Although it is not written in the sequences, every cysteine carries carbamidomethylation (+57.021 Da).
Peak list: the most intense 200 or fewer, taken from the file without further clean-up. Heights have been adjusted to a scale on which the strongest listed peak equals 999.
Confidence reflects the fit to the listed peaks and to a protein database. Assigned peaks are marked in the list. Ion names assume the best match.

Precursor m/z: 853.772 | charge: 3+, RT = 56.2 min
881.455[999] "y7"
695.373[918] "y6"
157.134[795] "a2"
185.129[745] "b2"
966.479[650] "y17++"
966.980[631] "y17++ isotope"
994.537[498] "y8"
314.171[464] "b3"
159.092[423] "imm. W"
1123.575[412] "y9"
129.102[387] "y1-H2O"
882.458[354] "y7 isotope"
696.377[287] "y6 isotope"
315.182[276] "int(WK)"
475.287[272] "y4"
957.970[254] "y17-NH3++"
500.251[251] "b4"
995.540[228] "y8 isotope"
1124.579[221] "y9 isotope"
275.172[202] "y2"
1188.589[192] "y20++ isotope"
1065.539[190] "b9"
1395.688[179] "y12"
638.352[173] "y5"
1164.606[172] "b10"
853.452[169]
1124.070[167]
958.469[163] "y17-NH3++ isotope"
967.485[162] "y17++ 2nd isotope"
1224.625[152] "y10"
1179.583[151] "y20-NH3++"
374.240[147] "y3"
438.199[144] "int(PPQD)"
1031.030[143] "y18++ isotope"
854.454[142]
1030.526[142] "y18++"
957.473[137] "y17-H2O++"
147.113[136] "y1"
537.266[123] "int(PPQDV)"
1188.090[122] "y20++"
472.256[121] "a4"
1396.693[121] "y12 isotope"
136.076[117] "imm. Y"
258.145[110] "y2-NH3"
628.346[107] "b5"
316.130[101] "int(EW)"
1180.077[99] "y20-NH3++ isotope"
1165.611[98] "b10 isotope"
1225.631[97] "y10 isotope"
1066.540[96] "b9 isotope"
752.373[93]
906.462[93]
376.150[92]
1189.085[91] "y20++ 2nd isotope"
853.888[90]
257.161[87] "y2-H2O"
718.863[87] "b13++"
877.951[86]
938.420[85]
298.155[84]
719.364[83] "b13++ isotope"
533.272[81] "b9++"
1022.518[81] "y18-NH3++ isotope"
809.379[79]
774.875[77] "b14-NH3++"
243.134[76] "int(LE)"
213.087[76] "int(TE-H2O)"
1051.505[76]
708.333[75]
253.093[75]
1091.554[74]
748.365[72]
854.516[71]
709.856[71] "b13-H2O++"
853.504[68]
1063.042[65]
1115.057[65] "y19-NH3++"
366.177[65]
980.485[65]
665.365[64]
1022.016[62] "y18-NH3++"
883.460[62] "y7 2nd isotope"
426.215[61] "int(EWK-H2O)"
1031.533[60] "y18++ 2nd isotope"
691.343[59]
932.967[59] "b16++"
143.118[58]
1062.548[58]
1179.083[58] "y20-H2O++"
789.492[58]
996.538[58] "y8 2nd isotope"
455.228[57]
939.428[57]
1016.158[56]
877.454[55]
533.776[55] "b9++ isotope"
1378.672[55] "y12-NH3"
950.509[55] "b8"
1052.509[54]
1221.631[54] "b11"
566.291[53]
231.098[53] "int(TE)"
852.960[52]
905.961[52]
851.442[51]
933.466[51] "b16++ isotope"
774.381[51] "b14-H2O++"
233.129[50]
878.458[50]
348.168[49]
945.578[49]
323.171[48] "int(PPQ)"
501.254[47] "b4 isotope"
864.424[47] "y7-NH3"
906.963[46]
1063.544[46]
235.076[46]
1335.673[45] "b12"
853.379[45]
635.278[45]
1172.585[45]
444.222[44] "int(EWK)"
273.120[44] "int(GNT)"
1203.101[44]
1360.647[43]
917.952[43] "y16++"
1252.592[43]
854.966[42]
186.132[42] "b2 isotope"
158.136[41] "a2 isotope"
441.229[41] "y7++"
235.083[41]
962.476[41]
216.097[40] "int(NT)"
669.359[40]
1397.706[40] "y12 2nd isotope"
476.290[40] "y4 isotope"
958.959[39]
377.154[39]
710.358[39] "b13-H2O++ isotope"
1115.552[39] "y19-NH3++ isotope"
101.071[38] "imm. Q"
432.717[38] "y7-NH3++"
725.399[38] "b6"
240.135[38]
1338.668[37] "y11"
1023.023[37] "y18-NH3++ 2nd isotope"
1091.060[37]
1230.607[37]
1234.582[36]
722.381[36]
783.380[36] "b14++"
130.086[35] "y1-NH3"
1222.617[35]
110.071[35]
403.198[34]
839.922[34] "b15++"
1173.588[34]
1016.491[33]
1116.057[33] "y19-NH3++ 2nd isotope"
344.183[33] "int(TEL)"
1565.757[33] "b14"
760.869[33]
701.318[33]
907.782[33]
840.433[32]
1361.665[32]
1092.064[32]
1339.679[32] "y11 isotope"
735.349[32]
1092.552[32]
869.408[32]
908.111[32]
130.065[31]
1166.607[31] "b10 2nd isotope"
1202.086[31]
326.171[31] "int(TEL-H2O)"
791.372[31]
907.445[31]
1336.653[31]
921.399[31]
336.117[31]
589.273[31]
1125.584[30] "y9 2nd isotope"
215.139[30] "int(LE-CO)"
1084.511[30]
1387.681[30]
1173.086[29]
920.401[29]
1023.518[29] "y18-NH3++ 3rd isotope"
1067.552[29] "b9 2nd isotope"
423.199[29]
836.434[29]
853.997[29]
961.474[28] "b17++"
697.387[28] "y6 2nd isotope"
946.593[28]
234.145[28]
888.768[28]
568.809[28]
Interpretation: ALEWKPPQDVGNTELWGYTVQK
Confidence: 0.99
PTMs: none | Elemental formula: C118H175N29O35 | Share of listed intensity explained: 77% | Protein match: Myosin-binding protein C, cardiac-type (MYBPC3, Q14896) | Protein positions: 1083-1104 | Residues the ladder does not order: A1-L2, P7-Q8

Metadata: The origin of the sample is Homo sapiens. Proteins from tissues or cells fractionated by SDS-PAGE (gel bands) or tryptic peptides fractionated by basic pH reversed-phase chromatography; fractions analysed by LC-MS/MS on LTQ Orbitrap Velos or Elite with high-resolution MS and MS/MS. The sample: clinical group: histologically normal; time: adult; material: heart; extract: SDS-PAGE gel protein fractionation; method: gel fractionation, LTQ Orbitrap Velos; fraction: 19. Acquired with HCD fragmentation.